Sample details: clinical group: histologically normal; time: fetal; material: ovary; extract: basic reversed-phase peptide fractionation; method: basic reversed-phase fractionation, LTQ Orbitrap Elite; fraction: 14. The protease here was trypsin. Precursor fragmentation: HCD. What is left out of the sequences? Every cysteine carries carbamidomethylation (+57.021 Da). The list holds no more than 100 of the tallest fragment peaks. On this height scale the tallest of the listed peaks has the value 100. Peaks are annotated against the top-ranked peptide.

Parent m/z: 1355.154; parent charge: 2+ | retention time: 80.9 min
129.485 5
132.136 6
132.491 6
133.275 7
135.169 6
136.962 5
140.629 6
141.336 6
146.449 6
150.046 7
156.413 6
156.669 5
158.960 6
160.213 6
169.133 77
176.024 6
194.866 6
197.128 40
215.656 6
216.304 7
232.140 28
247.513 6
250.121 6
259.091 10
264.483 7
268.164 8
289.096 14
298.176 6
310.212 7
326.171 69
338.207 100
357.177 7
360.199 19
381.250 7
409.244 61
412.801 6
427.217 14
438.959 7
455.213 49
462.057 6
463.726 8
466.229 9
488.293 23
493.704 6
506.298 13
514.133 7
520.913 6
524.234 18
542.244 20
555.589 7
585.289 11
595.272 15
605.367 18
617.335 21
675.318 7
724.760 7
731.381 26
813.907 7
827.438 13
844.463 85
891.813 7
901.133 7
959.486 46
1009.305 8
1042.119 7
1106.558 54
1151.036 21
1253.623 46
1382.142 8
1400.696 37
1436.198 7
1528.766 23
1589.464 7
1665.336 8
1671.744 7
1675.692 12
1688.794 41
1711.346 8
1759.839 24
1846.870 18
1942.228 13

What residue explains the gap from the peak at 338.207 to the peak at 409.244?
The observed gap, 71.037, agrees with the residue mass of alanine (A), 71.037.

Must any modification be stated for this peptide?
Affirmative: cyclisation to pyroglutamate on the N-terminus.

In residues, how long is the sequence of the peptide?
Length: 23 residues.

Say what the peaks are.
m/z 197.128: a2
m/z 232.140: y2
m/z 259.091: internal-EE
m/z 268.164: internal-APV
m/z 289.096: internal-CQ
m/z 310.212: a3
m/z 326.171: internal-PVE
m/z 338.207: b3
m/z 357.177: internal-LNE
m/z 360.199: y3
m/z 381.250: a4
m/z 409.244: b4
m/z 455.213: internal-PVEE
m/z 488.293: y4
m/z 506.298: b5
m/z 542.244: internal-PVEES
m/z 605.367: b6
m/z 617.335: y5
m/z 731.381: y6
m/z 827.438: y7-NH3
m/z 844.463: y7
m/z 959.486: y8
m/z 1106.558: y9
m/z 1151.036: y19^2
m/z 1253.623: y10
m/z 1400.696: y11
m/z 1528.766: y12
m/z 1671.744: y13-NH3
m/z 1688.794: y13
m/z 1759.839: y14
m/z 1846.870: y15

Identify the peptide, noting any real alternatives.
#1 [Gln->pyro-Glu]-QILAPVEESACQFFFDLNEKQGR, 99%

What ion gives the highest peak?
The identity of the m/z 338.207 peak is b3: the first 3 residues (QIL), charge 1+.